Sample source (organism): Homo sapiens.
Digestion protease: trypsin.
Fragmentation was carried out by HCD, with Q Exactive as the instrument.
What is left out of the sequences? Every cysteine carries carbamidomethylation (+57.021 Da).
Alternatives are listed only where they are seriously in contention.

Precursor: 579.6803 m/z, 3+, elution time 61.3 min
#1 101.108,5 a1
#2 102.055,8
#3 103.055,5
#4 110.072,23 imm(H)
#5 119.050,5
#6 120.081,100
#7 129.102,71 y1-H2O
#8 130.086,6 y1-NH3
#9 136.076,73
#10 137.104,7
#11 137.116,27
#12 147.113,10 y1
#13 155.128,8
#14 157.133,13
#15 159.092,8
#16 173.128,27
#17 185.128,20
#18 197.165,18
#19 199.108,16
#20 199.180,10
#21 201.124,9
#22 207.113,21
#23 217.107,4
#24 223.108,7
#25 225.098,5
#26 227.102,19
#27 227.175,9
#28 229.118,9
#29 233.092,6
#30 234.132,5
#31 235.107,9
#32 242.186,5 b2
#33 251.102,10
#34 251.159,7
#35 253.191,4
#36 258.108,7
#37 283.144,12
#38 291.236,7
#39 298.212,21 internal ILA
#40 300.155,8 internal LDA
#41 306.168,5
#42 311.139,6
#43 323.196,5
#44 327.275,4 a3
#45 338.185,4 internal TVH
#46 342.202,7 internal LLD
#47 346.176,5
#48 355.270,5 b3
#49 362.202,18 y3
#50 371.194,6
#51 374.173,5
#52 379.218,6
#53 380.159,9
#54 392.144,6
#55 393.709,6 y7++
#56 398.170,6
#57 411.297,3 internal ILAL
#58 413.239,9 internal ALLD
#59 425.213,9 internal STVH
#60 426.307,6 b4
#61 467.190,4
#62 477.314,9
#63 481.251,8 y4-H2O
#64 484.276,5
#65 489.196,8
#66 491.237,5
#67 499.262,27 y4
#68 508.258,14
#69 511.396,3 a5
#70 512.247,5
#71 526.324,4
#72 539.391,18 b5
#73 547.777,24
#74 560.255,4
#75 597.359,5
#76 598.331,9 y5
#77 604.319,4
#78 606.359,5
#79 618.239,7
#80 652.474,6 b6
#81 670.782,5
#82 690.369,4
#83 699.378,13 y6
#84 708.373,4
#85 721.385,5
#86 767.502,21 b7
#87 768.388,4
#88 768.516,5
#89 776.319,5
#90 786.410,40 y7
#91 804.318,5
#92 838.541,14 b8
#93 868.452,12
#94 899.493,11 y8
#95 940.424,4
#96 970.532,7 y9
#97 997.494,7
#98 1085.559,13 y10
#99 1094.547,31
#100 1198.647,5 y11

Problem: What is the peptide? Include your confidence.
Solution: KILALLDALSTVHSQK
Match confidence: high
Also possible: -